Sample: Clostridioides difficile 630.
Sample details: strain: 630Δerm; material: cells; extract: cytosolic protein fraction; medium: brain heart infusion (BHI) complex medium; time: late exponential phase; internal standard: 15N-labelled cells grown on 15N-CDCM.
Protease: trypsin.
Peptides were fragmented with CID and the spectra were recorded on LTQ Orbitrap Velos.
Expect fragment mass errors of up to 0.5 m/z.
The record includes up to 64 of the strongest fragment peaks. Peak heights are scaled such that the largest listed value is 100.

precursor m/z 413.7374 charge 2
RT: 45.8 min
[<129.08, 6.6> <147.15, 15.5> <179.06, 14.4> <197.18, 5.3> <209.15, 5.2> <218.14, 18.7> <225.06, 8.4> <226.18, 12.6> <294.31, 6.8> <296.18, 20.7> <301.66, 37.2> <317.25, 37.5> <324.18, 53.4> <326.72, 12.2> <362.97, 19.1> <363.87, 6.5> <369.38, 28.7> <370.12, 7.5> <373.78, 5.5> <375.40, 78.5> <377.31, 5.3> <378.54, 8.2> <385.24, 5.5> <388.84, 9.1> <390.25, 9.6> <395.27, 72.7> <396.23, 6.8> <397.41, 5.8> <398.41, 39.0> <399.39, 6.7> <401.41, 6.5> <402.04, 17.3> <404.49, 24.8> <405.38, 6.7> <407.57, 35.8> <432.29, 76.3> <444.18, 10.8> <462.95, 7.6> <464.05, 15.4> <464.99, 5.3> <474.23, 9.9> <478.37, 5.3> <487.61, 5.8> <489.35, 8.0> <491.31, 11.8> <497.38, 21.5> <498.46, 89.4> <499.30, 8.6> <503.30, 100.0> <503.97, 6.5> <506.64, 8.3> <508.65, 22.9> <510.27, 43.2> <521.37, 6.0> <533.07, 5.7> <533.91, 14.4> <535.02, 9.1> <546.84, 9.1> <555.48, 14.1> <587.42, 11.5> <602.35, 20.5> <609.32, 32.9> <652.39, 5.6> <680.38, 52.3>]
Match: [Gln->pyro-Glu]-QLVADVAK, 0.99
Modifications: cyclisation to pyroglutamate on the N-terminus | Backbone bonds with an ion: 6 of 7 | Taxon: Clostridioides difficile | Precursor neutral mass: 825.460 Da
Matched peaks:
ion	m/z
y5	503.30
y4	432.29
b4	395.27
b3	324.18
b7	680.38
b5	510.27
y3	317.25
y6²⁺	301.66
b6	609.32
a3	296.18
y6	602.35
y2	218.14
y1	147.15
b2	225.06
b4 isotope	396.23
y1-H2O	129.08
a7	652.39
a2	197.18
b4-H2O	377.31